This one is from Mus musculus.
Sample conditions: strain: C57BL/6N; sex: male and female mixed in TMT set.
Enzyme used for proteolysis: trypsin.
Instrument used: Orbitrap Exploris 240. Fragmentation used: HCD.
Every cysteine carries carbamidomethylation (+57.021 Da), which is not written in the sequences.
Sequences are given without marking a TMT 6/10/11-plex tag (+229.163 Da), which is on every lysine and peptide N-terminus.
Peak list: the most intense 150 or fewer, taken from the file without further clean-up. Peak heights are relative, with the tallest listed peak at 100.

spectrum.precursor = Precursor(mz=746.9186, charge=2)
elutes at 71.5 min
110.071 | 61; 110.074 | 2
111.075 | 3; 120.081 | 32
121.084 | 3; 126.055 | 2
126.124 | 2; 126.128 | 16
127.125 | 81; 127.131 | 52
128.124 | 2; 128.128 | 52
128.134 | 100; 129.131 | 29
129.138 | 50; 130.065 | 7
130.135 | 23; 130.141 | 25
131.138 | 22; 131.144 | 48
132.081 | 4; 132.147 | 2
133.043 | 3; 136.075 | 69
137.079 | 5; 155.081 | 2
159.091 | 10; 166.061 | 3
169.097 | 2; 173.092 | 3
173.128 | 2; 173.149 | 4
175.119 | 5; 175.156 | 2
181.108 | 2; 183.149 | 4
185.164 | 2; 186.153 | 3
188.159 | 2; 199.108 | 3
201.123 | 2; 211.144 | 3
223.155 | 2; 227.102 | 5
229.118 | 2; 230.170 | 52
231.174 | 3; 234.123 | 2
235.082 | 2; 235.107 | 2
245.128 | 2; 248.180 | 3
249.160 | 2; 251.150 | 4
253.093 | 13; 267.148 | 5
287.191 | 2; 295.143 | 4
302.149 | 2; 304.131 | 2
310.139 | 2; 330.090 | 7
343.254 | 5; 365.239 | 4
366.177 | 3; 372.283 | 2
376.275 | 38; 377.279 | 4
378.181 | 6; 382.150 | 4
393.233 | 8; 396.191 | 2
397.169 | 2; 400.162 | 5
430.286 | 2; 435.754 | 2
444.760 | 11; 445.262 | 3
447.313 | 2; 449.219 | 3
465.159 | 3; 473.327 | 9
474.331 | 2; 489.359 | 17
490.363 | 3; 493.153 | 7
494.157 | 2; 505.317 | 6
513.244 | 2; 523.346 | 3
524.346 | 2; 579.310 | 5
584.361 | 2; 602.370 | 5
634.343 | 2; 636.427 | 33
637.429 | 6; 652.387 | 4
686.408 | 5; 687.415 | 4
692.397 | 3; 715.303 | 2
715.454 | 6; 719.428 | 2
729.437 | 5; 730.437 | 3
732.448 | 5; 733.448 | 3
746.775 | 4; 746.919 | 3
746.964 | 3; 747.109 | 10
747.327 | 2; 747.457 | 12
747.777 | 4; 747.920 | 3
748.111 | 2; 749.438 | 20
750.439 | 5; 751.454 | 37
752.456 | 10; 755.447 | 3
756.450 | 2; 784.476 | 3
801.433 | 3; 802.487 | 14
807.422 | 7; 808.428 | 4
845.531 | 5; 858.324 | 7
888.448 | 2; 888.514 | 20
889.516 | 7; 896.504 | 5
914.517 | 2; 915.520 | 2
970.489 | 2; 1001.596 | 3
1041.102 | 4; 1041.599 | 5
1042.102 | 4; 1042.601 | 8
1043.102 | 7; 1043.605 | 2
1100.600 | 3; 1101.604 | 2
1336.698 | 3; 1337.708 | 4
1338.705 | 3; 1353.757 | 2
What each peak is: y1 +K at 376.275, y2 +F at 523.346, y3 +Y at 686.408, y4 +D at 801.433, y5 +L at 914.517, y6 +W at 1100.600, b1 +Y at 393.233, b2 +W at 579.310, b3 +L at 692.397, b4 +D at 807.422, b5 +Y at 970.489, y5-H2O at 896.504, a1 at 365.239, precursor++ at 746.919, imm(F) at 120.081, imm(Y) at 136.075, imm(W) at 159.091, whole tag at 230.170, reporter at 126.124, reporter at 126.128, reporter at 127.125, reporter at 127.131, reporter at 128.124, reporter at 128.128, reporter at 128.134, reporter at 129.131, reporter at 129.138, reporter at 130.135, reporter at 130.141, reporter at 131.138, reporter at 131.144, imm(F) isotope at 121.084, reporter isotope at 132.147, imm(Y) isotope at 137.079, whole tag isotope at 231.174, y1 isotope at 377.279, y2 isotope at 524.346, y3 isotope at 687.415, b4 isotope at 808.428, y5 isotope at 915.520, y6 isotope at 1101.604
Best candidate: YWLDYFK (prob. 99%)
Modifications: only the fixed ones; Chemical formula: C70[13C]8H107N11[15N]2O16; Bond coverage: 6 of 6; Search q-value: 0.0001; Source protein: Neutral cholesterol ester hydrolase 1 (Nceh1, Q8BLF1); Location: 251-257; Protein's organism: Mus musculus; Neutral mass: 1491.823 Da; Residues the ladder does not order: none